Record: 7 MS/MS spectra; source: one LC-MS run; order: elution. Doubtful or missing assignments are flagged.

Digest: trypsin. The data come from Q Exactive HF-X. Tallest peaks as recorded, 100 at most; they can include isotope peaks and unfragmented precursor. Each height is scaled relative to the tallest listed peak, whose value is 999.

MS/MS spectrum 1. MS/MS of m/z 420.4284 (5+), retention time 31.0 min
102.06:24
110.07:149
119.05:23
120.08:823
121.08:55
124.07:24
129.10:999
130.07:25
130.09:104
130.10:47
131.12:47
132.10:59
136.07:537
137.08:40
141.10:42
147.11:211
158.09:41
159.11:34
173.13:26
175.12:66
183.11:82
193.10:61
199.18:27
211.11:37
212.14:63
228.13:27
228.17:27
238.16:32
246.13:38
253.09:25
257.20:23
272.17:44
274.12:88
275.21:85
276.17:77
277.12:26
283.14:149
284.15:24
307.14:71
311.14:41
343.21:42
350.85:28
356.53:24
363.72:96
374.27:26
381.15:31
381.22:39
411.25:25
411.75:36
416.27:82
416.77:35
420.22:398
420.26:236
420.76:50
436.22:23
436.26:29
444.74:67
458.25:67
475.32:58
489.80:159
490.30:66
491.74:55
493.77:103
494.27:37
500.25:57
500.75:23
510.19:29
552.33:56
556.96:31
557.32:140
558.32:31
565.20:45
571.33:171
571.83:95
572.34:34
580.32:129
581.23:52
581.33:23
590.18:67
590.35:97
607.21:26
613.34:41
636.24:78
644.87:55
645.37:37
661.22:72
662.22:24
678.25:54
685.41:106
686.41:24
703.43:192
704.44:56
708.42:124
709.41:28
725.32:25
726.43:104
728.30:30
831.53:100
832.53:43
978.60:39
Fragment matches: y1 147.11 | y2 275.21 | y3 374.27 | y4 475.32 | y4++ 238.16 | y4+++ 159.11 | y5 590.35 | y6 703.43 | y7 831.53 | y7++ 416.27 | y8 978.60 | y8++ 489.80 | y9++ 571.33 | y9+++ 381.22 | y10++ 644.87 | y14+++ 556.96 | b2 228.13 | b5++ 283.14 | y1-H2O 129.10 | y1-NH3 130.09 | y2-H2O 257.20 | b2-NH3 211.11 | internal VK 228.17 | internal HD 253.09 | internal FK 276.17 | internal FY 311.14 | internal HDGA 381.15 | Imm-E 102.06 | Imm-H 110.07 | Imm-F 120.08 | Imm-Y 136.07 | Imm-F isotope 121.08 | y1-H2O isotope 130.10 | Imm-Y isotope 137.08 | y7++ isotope 416.77 | y8++ isotope 490.30 | y9++ isotope 571.83 | y9++ 2nd isotope 572.34 | y10++ isotope 645.37 | y6 isotope 704.44 | y7 isotope 832.53
Best match: LNAEHDGAFYFKIDTVKK selected as M+2
P(correct): 90%
Alternatives: -
Mods: none
Calculated monoisotopic mass: 2095.0738 Da

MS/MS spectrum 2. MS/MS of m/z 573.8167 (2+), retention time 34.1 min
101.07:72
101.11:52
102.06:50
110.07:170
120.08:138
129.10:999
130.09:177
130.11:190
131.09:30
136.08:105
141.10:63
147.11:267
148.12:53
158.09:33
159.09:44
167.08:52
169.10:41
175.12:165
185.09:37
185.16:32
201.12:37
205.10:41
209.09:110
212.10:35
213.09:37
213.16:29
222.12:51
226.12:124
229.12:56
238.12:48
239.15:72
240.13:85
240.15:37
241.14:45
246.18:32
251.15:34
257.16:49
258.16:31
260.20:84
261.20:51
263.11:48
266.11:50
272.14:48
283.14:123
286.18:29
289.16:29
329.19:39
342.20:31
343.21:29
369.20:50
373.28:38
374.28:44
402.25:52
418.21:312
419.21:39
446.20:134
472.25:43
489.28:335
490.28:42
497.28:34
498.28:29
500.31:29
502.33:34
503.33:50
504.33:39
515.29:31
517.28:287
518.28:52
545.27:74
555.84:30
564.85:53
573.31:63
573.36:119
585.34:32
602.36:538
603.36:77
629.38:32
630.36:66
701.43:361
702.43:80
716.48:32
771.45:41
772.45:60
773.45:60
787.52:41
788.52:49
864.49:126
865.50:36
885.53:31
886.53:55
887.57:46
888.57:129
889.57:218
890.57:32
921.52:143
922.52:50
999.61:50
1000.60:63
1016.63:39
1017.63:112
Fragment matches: y1 175.12 | y2 289.16 | y3 402.25 | y4 489.28 | y5 602.36 | y6 701.43 | y7 864.49 | y8 921.52 | b2 226.12 | b3 283.14 | b4 446.20 | b5 545.27 | y1-NH3 158.09 | y2-NH3 272.14 | y4-NH3 472.25 | y5-NH3 585.34 | b2-NH3 209.09 | b3-NH3 266.11 | a1 101.11 | a4 418.21 | a5 517.28 | Imm-Y 136.08 | a4 isotope 419.21 | y4 isotope 490.28 | a5 isotope 518.28 | y5 isotope 603.36 | y6 isotope 702.43 | y7 isotope 865.50 | y8 isotope 922.52
Best match: KD[-18.0106]GYVLSLNR
P(correct): 80%
Alternatives: other, 20%

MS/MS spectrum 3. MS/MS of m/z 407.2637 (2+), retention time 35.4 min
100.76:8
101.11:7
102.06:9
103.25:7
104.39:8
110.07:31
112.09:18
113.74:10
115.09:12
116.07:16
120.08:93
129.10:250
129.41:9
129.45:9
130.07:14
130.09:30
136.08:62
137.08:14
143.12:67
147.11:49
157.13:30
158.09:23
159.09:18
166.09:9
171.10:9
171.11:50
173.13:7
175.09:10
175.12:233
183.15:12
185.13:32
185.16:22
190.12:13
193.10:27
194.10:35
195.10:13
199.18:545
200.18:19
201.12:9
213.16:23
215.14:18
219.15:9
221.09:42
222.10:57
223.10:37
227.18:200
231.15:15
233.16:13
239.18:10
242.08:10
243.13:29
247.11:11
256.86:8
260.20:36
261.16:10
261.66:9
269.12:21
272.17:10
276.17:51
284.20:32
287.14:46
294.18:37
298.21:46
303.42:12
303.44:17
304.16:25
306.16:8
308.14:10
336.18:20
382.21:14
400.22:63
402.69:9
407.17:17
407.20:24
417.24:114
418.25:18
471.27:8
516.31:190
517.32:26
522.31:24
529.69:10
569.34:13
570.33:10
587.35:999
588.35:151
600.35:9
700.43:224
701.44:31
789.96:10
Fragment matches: y1 175.12 | y2 304.16 | y3 417.24 | y4 516.31 | y5 587.35 | y5++ 294.18 | y6 700.43 | b2 227.18 | b3 298.21 | y1-NH3 158.09 | y2-NH3 287.14 | y3-NH3 400.22 | y5-H2O 569.34 | y5-NH3 570.33 | a2 199.18 | internal AV-CO 143.12 | internal LA-CO 157.13 | internal AV 171.11 | internal LA 185.13 | internal VL-CO 185.16 | internal VL 213.16 | internal LE-CO 215.14 | internal LE 243.13 | internal LAV 284.20 | Imm-E 102.06 | Imm-R-NH3 112.09 | a2 isotope 200.18 | y3 isotope 418.25 | y4 isotope 517.32 | y5 isotope 588.35 | y6 isotope 701.44
Best match: LLAVLER
P(correct): 99%
Alternatives: -
Mods: none
Calculated monoisotopic mass: 812.5120 Da

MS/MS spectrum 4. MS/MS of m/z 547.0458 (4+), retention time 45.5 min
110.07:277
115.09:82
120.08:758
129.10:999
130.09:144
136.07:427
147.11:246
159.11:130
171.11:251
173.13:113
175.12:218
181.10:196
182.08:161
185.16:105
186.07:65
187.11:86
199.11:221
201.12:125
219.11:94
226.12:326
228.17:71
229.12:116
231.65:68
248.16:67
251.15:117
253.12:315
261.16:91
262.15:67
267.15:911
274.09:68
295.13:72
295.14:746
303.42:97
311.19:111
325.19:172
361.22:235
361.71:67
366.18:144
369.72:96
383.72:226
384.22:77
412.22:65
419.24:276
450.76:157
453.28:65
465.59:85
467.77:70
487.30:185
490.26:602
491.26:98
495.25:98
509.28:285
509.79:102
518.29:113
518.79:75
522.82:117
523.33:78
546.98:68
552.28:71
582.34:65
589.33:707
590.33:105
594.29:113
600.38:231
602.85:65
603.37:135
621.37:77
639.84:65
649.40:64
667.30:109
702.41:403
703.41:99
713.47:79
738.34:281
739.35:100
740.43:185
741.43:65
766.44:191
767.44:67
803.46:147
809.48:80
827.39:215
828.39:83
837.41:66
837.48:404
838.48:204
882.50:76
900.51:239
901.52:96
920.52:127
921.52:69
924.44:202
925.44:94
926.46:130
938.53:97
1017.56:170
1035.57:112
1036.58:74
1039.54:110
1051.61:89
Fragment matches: y1 147.11 | y2 261.16 | y4 552.28 | y5 667.30 | y6 738.34 | y7 837.41 | y8 924.44 | b5 603.37 | b6 766.44 | b6++ 383.72 | b7 837.48 | b7++ 419.24 | b8++ 467.77 | b9 1035.57 | b9++ 518.29 | y1-H2O 129.10 | y1-NH3 130.09 | b3-H2O++ 187.11 | b9-H2O 1017.56 | b9-H2O++ 509.28 | a7 809.48 | Imm-H 110.07 | Imm-Y 136.07 | b6++ isotope 384.22 | b9-H2O++ isotope 509.79 | b9++ isotope 518.79 | y6 isotope 739.35 | b6 isotope 767.44 | b7 isotope 838.48 | y8 isotope 925.44 | b9 isotope 1036.58
Best match: RHPVLYAPTILSVAN[+0.9840]QYNK
P(correct): 95%
Alternatives: -
Mods: deamidation on N15
Calculated monoisotopic mass: 2184.1691 Da

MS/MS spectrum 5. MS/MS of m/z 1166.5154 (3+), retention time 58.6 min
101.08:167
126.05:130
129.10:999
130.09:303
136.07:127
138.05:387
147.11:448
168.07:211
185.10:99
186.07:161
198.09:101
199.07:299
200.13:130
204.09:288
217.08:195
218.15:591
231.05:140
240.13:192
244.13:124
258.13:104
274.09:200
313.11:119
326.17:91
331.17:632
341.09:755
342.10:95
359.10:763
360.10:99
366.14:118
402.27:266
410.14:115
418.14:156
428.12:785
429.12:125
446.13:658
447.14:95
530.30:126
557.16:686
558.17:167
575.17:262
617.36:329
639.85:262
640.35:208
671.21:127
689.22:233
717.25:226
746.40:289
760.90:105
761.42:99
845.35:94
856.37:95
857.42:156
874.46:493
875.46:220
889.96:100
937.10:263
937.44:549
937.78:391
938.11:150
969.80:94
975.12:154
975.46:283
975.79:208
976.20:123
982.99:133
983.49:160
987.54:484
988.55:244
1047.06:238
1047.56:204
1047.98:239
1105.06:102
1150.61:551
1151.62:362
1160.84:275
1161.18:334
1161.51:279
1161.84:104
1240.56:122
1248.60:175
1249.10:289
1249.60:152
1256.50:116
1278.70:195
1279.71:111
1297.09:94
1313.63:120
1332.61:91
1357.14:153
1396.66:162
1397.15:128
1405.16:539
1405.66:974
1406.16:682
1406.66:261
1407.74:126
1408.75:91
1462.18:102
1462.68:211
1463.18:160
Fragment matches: y1 147.11 | y2 218.15 | y4 402.27 | y6 617.36 | y7 746.40 | y8 874.46 | y9 987.54 | y10 1150.61 | y11 1278.70 | y11++ 639.85 | y12 1407.74 | y15++ 889.96 | y17++ 982.99 | y21++ 1248.60 | y24++ 1405.16 | y25++ 1462.18 | b3 359.10 | b4 446.13 | b5 575.17 | b6 689.22 | y1-NH3 130.09 | y24-NH3++ 1396.66 | b3-H2O 341.09 | b4-H2O 428.12 | b5-H2O 557.16 | b6-H2O 671.21 | a4 418.14 | prec-NH3+++ 1160.84 | internal SE-H2O 199.07 | internal SE 217.08 | internal PSEC[+57.0215]QD 717.25 | Imm-Y 136.07 | b3-H2O isotope 342.10 | b3 isotope 360.10 | b4 isotope 447.14 | y8 isotope 875.46 | y17++ isotope 983.49 | y9 isotope 988.55 | prec-NH3+++ isotope 1161.18 | prec-NH3+++ 2nd isotope 1161.51 | prec-NH3+++ 3rd isotope 1161.84 | y21++ isotope 1249.10 | y21++ 2nd isotope 1249.60 | y11 isotope 1279.71 | y24-NH3++ isotope 1397.15 | y24++ isotope 1405.66 | y24++ 2nd isotope 1406.16 | y24++ 3rd isotope 1406.66 | y12 isotope 1408.75 | y25++ isotope 1462.68 | y25++ 2nd isotope 1463.18
Best match: C[+39.9949]SQSENPSEC[+57.0215]QDKGEEELEKYIQESQALAK
P(correct): 75%
Alternatives: other, 25%

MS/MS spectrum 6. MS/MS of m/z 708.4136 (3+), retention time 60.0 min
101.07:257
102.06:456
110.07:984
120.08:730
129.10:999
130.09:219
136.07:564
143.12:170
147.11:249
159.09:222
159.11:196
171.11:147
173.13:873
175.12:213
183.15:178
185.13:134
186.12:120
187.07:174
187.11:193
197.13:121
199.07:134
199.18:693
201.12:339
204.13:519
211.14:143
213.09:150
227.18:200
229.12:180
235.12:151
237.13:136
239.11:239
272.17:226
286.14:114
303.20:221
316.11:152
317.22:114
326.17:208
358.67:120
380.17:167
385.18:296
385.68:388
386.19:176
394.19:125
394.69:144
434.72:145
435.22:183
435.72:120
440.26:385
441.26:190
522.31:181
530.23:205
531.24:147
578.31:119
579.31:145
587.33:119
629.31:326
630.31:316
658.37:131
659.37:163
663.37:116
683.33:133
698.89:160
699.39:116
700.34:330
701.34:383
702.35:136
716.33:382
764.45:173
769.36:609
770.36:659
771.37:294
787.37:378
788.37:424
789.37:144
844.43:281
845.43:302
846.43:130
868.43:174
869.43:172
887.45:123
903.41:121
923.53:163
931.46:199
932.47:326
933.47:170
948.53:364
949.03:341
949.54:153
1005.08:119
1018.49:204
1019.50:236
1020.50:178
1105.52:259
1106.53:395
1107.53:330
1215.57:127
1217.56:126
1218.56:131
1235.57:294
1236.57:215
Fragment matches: y1 147.11 | y2 204.13 | y3 317.22 | y3++ 159.11 | y8 923.53 | y17++ 948.53 | y18++ 1005.08 | b2 227.18 | y1-H2O 129.10 | y1-NH3 130.09 | y2-H2O 186.12 | y2-NH3 187.11 | a2 199.18 | Imm-Q 101.07 | Imm-E 102.06 | Imm-H 110.07 | Imm-F 120.08 | y17++ isotope 949.03 | y17++ 2nd isotope 949.54
Best match: ILGEELGFVKLHDLQLLGK selected as M+1
P(correct): 70%
Alternatives: other, 30%

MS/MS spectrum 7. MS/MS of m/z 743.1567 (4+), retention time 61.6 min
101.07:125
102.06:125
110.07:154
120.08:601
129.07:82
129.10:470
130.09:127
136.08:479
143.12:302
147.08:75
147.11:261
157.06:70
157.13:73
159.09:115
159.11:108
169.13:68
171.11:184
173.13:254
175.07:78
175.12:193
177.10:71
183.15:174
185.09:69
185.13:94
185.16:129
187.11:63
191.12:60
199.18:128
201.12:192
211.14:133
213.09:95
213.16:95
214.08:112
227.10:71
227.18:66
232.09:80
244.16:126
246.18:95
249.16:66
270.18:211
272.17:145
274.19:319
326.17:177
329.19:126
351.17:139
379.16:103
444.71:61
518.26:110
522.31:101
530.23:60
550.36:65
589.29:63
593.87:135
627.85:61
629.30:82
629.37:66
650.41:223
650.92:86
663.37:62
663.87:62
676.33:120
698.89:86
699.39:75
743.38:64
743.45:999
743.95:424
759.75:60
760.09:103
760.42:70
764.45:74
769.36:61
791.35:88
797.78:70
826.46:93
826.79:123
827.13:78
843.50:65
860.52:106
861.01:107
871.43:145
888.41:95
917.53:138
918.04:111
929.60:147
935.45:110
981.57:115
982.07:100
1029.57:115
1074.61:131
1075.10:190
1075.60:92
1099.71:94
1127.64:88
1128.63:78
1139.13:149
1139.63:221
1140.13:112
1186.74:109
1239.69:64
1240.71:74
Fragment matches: y1 175.12 | y5 629.37 | y7 843.50 | y9 1029.57 | y15++ 860.52 | y16++ 917.53 | y17++ 981.57 | y18++ 1074.61 | y19++ 1139.13 | y19+++ 759.75 | y21+++ 826.46 | y24++++ 699.39 | b2 175.07 | b3 232.09 | b4 379.16 | b2-H2O 157.06 | b3-H2O 214.08 | a2 147.08 | a4 351.17 | Imm-Q 101.07 | Imm-E 102.06 | Imm-F 120.08 | Imm-W 159.09 | y19+++ isotope 760.09 | y19+++ 2nd isotope 760.42 | y21+++ isotope 826.79 | y21+++ 2nd isotope 827.13 | y15++ isotope 861.01 | y16++ isotope 918.04 | y17++ isotope 982.07 | y18++ isotope 1075.10 | y18++ 2nd isotope 1075.60 | y19++ isotope 1139.63 | y19++ 2nd isotope 1140.13
Best match: SSGFLSIEWQNPRPLKVGETLNLNLR selected as M+1
P(correct): 99%
Alternatives: -
Mods: none
Calculated monoisotopic mass: 2967.5930 Da